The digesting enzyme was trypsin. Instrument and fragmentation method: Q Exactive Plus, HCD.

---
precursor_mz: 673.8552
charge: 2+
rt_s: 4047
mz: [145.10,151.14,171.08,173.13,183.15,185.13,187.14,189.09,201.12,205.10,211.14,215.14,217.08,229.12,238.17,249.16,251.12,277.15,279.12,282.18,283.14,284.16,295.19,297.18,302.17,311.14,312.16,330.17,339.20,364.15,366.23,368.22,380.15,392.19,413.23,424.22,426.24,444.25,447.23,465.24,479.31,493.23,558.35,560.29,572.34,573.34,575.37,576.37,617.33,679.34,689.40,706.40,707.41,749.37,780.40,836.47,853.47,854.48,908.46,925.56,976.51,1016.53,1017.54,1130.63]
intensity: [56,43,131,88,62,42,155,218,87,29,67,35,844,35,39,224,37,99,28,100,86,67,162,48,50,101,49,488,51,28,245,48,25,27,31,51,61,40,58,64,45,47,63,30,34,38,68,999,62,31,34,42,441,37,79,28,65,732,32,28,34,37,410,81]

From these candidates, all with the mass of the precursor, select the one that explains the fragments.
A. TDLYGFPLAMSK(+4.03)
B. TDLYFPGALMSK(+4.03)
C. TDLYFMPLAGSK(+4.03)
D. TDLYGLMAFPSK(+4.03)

It is C, TDLYFMPLAGSK(+4.03). How many b and y ions match? 8 for A, 9 for B, 13 for C and 8 for D.

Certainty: very high
Peak identities:
- y1, 151.14
- int(PL-CO), 183.15
- int(LA), 185.13
- a2, 189.09
- int(DL-CO), 201.12
- int(PL), 211.14
- b2, 217.08
- int(DL), 229.12
- y2, 238.17
- int(LY-CO), 249.16
- int(FM-CO), 251.12
- int(LY), 277.15
- int(FM), 279.12
- int(PLA), 282.18
- int(YF-CO), 283.14
- y3, 295.19
- a3, 302.17
- int(YF), 311.14
- b3-H2O, 312.16
- b3, 330.17
- int(PLAG), 339.20
- y4, 366.23
- int(LYF), 424.22
- int(PLAGS), 426.24
- a4, 465.24
- y5, 479.31
- b4, 493.23
- y6-H2O, 558.35
- y6, 576.37
- y7-H2O, 689.40
- y7, 707.41
- y8-H2O, 836.47
- y8, 854.48
- y9, 1017.54
- y10, 1130.63